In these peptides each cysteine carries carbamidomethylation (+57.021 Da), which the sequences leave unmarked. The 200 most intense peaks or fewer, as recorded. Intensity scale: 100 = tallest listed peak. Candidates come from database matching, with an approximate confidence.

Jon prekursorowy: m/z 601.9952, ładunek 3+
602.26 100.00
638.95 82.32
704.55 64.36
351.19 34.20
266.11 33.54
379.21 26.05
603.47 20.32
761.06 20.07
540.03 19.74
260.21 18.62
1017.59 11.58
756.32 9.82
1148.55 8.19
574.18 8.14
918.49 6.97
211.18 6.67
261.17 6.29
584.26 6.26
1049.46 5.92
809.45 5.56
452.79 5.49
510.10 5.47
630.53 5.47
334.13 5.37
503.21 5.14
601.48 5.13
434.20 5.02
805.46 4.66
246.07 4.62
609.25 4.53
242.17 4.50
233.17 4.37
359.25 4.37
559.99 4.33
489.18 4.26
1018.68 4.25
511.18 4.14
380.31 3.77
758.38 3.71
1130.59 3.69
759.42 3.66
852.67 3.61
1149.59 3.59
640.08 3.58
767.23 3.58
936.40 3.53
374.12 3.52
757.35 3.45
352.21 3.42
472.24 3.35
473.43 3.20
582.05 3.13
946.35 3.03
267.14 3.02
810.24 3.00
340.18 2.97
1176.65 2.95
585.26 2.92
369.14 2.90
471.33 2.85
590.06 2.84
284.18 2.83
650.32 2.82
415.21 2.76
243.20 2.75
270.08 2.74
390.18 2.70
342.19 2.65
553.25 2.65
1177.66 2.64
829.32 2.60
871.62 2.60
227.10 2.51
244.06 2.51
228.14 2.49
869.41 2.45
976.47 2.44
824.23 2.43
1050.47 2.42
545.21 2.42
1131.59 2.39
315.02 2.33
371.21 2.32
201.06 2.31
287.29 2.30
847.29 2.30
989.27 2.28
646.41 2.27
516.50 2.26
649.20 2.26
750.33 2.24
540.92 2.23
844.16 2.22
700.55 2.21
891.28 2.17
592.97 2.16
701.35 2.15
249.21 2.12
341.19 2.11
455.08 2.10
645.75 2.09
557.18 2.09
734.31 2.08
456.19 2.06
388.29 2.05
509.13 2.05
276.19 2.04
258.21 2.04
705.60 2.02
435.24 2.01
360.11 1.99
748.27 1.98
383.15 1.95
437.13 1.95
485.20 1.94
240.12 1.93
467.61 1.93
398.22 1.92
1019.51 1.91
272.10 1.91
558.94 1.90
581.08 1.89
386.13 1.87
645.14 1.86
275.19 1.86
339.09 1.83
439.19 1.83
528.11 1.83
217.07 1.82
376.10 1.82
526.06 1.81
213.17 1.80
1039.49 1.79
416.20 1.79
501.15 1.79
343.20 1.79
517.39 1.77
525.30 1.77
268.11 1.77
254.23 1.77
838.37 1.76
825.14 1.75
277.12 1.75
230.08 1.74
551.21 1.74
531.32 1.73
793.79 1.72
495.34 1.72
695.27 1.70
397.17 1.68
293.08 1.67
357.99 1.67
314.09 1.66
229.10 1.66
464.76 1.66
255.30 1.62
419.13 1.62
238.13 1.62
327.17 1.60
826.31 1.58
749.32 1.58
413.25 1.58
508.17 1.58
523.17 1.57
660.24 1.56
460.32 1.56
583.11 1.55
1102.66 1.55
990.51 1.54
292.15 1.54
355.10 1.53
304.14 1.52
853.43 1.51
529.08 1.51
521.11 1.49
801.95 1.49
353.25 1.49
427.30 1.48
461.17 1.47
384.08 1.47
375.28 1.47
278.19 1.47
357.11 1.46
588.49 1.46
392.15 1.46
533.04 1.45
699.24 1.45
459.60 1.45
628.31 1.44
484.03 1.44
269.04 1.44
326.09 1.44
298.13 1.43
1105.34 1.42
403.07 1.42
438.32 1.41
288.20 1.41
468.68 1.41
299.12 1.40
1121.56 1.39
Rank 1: EGPLMASVDRFEIVIK - near certain
PTMs: none; Molecular formula: C81H134N20O24S; Theoretical neutral mass: 1802.9601 Da; Observed mass: 1802.964 Da
Assignments:
| m/z | ion |
|---|---|
| 260.21 | y(2) |
| 359.25 | y(3) |
| 638.95 | y(11)++ |
| 704.55 | y(12)++ |
| 761.06 | y(13)++ |
| 540.03 | y(14)+++ |
| 284.18 | b(3) |
| 397.17 | b(4) |
| 266.11 | b(3)-H2O |
| 379.21 | b(4)-H2O |
| 380.31 | b(4)-H2O iso1 |

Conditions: The sample comes from Bacillus subtilis subsp. subtilis NCIB 3610 = ATCC 6051 = DSM 10. The sample: strain: NCIB 3610; material: pellicle biofilm cells; time: 28 h. Digestion of the proteins employed trypsin. Precursor fragmentation: HCD. Low-resolution MS/MS; allow 0.5 m/z on fragment masses.